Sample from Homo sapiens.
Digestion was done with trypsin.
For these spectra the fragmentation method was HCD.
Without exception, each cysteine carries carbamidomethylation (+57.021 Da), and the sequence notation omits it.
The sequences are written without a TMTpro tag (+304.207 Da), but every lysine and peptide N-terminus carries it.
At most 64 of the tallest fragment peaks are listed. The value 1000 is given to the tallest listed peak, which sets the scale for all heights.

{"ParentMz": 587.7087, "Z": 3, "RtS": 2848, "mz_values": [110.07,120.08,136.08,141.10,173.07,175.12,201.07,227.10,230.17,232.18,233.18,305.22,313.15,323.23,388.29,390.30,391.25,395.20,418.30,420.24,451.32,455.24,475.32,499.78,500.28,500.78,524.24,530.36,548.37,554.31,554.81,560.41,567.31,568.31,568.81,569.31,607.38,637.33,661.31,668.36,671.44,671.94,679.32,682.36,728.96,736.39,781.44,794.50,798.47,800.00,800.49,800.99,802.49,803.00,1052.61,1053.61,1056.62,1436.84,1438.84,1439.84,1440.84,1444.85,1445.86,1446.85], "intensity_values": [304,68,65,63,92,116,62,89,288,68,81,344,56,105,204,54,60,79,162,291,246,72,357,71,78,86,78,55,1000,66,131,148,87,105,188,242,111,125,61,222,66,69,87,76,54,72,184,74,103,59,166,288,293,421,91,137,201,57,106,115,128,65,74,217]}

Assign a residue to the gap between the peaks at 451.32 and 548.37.
The interval measures 97.05 and matches proline (P), residue mass 97.05.

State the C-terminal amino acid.
Lysine (K)

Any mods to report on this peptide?
No reportable modification.

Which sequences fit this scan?
1. DFTLKPK (confidence 0.99)

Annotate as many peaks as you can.
451.32 is y1, 548.37 is y2, 671.44 is y6 2+, 420.24 is b1, 567.31 is b2, 668.36 is b3, 781.44 is b4, 607.38 is b5 2+, 530.36 is y2-H2O, 120.08 is Imm-F, 305.22 is whole tag, 671.94 is y6 2+ isotope

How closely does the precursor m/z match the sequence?
m/z (calc) = 587.7079; error = +1.4 ppm.